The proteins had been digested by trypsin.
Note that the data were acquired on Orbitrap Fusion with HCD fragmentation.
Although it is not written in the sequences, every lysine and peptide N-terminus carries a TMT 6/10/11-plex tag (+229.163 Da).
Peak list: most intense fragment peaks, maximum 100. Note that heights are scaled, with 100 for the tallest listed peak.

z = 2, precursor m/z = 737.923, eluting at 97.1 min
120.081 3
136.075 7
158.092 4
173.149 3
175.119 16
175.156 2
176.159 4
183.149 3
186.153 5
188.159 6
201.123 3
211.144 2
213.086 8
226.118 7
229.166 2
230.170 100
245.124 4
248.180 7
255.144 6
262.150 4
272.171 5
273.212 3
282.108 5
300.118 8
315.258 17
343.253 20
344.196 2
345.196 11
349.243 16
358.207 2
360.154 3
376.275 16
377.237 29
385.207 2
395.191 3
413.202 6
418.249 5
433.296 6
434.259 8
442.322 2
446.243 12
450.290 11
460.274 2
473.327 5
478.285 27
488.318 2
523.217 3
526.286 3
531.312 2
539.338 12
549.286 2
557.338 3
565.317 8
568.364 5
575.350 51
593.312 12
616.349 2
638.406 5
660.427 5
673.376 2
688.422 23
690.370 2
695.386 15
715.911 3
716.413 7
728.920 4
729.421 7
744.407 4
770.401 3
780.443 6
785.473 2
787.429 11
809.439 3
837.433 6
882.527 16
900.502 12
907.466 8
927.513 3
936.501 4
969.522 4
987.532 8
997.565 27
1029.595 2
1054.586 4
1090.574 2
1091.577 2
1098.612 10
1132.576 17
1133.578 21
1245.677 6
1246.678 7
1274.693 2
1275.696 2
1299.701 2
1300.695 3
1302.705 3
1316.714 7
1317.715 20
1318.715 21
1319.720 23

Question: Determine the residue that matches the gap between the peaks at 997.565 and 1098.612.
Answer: The step is 101.047; threonine (T) has residue mass 101.048 and matches it.

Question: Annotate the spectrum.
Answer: {"175.119": "y1 +R", "262.150": "y2 +S", "488.318": "y4 +LI", "690.370": "y6 +DS", "787.429": "y7 +P", "997.565": "y9 +PL", "1098.612": "y10 +T", "377.237": "b1 +F", "478.285": "b2 +T", "688.422": "b4 +PL", "785.473": "b5 +P", "900.502": "b6 +D", "987.532": "b7 +S", "158.092": "y1-NH3", "245.124": "y2-NH3", "358.207": "y3-NH3", "770.401": "y7-NH3", "460.274": "b2-H2O", "969.522": "b7-H2O", "349.243": "a1", "450.290": "a2", "660.427": "a4", "728.920": "prec-H2O²⁺", "282.108": "internal-PDS-H2O", "300.118": "internal-PDS", "413.202": "internal-LPDS", "526.286": "internal-PDSLI", "120.081": "imm(F)", "230.170": "whole tag"}

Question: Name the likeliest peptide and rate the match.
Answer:
  FTPLPDSLISR (confidence 99%)

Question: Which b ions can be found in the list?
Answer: b1, b2, b4, b5, b6 and b7.

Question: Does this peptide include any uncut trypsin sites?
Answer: No, none.

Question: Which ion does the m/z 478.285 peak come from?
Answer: m/z 478.285 is b2: the first 2 residues (FT), charge 1+.

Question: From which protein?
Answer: Pre-mRNA-processing factor 6 (Prp6, Q9VVU6), residues 183 to 193.